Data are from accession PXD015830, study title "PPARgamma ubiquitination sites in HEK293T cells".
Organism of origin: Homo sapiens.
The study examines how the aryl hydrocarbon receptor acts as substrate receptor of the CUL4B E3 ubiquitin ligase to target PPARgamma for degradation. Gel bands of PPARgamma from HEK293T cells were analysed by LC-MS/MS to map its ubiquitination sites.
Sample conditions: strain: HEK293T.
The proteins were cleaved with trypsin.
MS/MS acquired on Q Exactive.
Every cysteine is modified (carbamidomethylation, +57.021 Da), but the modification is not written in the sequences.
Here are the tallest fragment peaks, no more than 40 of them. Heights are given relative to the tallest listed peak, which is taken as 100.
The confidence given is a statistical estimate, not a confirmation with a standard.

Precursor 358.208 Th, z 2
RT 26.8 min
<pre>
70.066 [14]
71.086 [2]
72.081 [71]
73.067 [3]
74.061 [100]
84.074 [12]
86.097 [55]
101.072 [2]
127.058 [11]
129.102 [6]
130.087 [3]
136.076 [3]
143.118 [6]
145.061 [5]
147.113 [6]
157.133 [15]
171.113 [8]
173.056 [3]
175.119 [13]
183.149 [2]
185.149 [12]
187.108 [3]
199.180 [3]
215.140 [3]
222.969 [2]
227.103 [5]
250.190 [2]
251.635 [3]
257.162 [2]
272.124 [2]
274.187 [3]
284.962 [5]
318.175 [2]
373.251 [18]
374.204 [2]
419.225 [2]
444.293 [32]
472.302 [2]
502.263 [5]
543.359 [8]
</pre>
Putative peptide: GDVAVVR - 98%
Mods: none; Formula: C30H54N10O10; Theoretical neutral mass: 714.4024 Da
Peak labels: 72.081 -> imm(V), 444.293 -> y4, 373.251 -> y3, 175.119 -> y1, 543.359 -> y5, 145.061 -> a2, 274.187 -> y2, 173.056 -> b2, 272.124 -> b3, 257.162 -> y2-NH3